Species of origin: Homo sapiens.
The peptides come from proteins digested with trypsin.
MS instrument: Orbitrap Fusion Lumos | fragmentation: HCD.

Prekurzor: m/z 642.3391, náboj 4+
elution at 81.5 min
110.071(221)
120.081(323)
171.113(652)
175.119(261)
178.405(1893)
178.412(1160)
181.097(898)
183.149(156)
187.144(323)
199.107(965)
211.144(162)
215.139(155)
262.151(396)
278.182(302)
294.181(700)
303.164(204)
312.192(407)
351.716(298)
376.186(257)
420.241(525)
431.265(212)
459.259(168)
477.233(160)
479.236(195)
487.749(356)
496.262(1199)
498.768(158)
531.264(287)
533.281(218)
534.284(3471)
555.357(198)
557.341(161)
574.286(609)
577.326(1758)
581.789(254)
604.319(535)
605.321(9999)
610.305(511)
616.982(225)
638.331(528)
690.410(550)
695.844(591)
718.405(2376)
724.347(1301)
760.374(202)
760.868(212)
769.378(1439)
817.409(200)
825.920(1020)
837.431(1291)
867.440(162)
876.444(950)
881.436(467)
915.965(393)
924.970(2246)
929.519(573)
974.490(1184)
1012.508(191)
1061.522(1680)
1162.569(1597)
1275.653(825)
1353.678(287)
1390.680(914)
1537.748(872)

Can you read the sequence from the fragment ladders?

The neutral mass of the precursor (m/z 642.3391, 4+) is 2565.327 Da.

From a start of water plus a proton (19.018), the y ions read from the C-terminal end:
y1 175.119: +156.101 = R
y2 262.151: +87.032 = S
y4 496.262: +234.111 = a gap consistent with A + Y, or F + S, or H + P
y5 610.305: +114.043 = N
y6 724.347: +114.042 = N
y7 837.431: +113.084 = L/I
y8 974.490: +137.059 = H
y9 1061.522: +87.032 = S
y10 1162.569: +101.047 = T
y11 1275.653: +113.084 = L/I
y12 1390.680: +115.027 = D
y13 1537.748: +147.068 = F
Subtract the last y ion from the whole peptide (MH+): 1028.59 = a gap that this step does not resolve

From the N-terminus, the b series, with one proton (1.007) as its origin:
b1 420.241: +419.234 = D with the terminal +304.21
b2 534.284: +114.043 = N
b3 605.321: +71.037 = A
b4 718.405: +113.084 = L/I

b 718.405 plus y 1537.748 differs from the neutral mass plus two protons by 311.19 = a gap that this step does not resolve

These steps get as far as (+304.21)-DNAL[311.19 Da]FDLTSHLNN[234.111 Da]SR, leaving the gaps open. L is written for L/I.

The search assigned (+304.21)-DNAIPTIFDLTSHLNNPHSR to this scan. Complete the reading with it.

PTI accounts for the 311.19 gap (calc. 311.185).
PH accounts for the 234.111 gap (calc. 234.112).
Total: 2565.326 Da calculated, 2565.327 Da from the precursor.

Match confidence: near certain, 99%
Annotated peaks:
y1 +R	175.119
y2 +S	262.151
y4 +PH	496.262
y5 +N	610.305
y6 +N	724.347
y7 +L	837.431
y8 +H	974.490
y8²⁺	487.749
y9 +S	1061.522
y9²⁺	531.264
y10 +T	1162.569
y10²⁺	581.789
y11 +L	1275.653
y11²⁺	638.331
y12 +D	1390.680
y12²⁺	695.844
y13 +F	1537.748
y13²⁺	769.378
y14²⁺ +I	825.920
y15²⁺ +T	876.444
y16²⁺ +P	924.970
y16³⁺	616.982
b1 +(+304.21)-D	420.241
b2 +N	534.284
b3 +A	605.321
b4 +I	718.405
y4-NH3	479.236
y13-H2O²⁺	760.374
y13-NH3²⁺	760.868
y14-NH3²⁺	817.409
y15-H2O²⁺	867.440
y16-H2O²⁺	915.965
a3	577.326
a4	690.410
int PT-CO	171.113
int PT-H2O	181.097
int IP-CO	183.149
int TI-CO	187.144
int PT	199.107
int IP	211.144
int TI	215.139
int IPT-H2O	294.181
int IPT	312.192
int IFD	376.186
int PTIF	459.259
int TIFD	477.233
int PTIFD	574.286
imm(H)	110.071
imm(F)	120.081